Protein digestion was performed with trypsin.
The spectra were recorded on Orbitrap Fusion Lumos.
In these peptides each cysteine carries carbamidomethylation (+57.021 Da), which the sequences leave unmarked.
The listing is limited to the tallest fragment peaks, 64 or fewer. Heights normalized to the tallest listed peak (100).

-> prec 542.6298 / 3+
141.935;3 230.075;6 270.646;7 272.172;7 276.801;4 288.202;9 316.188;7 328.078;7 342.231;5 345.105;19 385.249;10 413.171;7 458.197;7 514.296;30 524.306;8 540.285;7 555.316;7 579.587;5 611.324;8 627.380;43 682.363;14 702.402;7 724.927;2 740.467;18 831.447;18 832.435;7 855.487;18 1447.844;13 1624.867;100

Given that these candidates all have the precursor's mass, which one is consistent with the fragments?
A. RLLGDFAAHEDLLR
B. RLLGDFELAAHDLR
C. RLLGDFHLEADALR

B, i.e. RLLGDFELAAHDLR. b and y ions matched: 3 for A, 8 for B and 3 for C.

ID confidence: near certain, 99%
Peak annotations:
y2 288.202
y4 540.285
y4(2+) 270.646
y5 611.324
y6 682.363
b5 555.316
b6 702.402
b7 831.447
Apparently also in the isolation window: DNDLLELPR/2 at m/z 542.79, with b2 230.075, y2 272.172, b3 345.105, y4 514.296, y5 627.380, y6 740.467, y7 855.487